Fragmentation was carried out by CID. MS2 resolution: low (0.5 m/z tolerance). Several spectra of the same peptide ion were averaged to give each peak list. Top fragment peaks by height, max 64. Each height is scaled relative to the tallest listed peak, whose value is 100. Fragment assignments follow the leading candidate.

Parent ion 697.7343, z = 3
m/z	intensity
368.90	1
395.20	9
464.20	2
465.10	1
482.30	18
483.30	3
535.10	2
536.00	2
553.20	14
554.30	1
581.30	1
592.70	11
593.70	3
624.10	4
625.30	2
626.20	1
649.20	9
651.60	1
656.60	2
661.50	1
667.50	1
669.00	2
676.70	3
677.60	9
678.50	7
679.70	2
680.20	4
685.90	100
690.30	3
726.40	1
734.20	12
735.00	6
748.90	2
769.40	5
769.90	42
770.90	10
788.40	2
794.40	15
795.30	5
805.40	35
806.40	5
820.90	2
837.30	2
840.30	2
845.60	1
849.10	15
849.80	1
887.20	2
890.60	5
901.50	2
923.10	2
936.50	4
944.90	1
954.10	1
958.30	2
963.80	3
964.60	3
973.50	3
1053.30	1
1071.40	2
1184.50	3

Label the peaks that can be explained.
395.20 → y3
482.30 → y4
483.30 → y4 13C
553.20 → y5
554.30 → y5 13C
592.70 → b12^2+
624.10 → y6
649.20 → b13^2+
734.20 → b15^2+
769.90 → b16^2+
788.40 → b8
794.40 → y8
795.30 → y8 13C
805.40 → b17^2+
849.10 → b18^2+
1184.50 → b12

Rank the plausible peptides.
IAAQGFTVVAILLGLAASTM[Oxidation]K
ID confidence: high
Competing matches: -

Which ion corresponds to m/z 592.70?
Peak at m/z 592.70, assigned b12^2+: the first 12 residues (IAAQGFTVVAIL), charge 2+.

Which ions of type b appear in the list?
b8, b12, b13, b15, b16, b17 and b18.

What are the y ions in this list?
y3, y4, y5, y6 and y8.